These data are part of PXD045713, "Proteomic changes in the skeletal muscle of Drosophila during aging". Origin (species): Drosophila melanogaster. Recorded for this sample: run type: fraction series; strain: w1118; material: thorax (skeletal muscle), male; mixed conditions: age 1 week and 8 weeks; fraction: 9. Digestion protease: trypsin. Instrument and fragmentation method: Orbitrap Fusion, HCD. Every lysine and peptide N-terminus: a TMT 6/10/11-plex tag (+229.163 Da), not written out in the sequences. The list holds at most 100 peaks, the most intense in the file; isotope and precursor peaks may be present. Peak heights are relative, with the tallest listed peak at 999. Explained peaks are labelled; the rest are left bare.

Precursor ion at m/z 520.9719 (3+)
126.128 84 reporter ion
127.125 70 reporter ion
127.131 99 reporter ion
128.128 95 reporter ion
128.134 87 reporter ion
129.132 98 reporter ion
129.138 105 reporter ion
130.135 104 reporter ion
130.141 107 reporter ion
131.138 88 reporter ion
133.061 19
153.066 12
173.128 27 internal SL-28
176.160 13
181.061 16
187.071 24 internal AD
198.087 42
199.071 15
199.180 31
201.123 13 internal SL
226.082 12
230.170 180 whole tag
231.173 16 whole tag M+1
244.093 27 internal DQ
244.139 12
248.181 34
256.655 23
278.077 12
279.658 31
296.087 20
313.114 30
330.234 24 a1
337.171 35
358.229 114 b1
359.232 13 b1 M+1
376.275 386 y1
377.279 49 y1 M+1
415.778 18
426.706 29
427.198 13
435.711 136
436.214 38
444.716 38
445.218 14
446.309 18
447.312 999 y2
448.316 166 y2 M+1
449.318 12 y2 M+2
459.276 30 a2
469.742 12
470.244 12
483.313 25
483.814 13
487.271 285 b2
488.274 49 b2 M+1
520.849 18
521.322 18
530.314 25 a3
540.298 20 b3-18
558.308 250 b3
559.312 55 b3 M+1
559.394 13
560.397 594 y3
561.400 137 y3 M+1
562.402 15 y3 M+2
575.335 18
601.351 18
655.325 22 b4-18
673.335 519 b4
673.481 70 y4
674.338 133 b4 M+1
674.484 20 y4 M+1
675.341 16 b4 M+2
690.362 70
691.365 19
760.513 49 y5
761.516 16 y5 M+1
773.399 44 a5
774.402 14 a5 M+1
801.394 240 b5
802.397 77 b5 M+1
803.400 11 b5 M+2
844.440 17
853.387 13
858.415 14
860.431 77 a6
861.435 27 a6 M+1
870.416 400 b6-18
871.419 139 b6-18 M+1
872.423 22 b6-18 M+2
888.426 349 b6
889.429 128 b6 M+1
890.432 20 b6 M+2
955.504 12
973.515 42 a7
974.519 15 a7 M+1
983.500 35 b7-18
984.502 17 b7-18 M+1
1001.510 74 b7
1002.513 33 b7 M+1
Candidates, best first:
1) QEADQSLIAK	0.99
Molecular formula: C62[13C]8H119N15[15N]2O22
Theoretical neutral mass: 1559.8925 Da
Error: +0.9 ppm
Share of listed intensity explained: 88%
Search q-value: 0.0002
Protein match: CAP, isoform R (CAP, Q966V0)
Location: 769-778
Observed mass: 1559.894 Da